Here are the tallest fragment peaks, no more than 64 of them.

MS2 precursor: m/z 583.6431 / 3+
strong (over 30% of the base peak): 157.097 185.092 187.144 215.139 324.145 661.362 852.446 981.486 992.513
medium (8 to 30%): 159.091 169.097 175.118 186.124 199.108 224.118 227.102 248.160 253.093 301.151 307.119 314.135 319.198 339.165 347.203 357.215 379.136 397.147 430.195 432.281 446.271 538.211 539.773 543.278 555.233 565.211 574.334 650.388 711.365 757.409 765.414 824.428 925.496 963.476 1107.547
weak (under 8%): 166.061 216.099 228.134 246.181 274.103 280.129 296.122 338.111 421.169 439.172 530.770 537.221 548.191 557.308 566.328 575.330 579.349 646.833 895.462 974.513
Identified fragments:
ion	m/z
y1	175.118
a2	187.144
b2	215.139
y3	347.203
int EK(+57.02)D	430.195
y4	446.271
int IEK(+57.02)D	543.278
y5-NH3	557.308
y5	574.334
y11 2+	646.833
y6	661.362
b6	757.409
y7	824.428
y8	895.462
b8	925.496
y9-H2O	974.513
y9	992.513
y10	1107.547
Likeliest peptide: TLIEK(+57.02)DPAYSQVTAR (fairly confident, 90%)
Molecular formula: C76H125N21O26 | Mass error: -1.7 ppm | Share of listed intensity explained: 39% | Taxon: Cupriavidus metallidurans | Order not fixed by the main ion series: T1-L2, I3-E4, T13-A14

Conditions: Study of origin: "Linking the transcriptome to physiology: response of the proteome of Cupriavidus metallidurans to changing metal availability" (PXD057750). The sample was obtained from Cupriavidus metallidurans CH34. Conditions of this sample: medium: Tris-buffered mineral salt medium with sodium gluconate. Peptides were produced with trypsin as the protease. Recorded with HCD fragmentation (instrument: Orbitrap Exploris 480).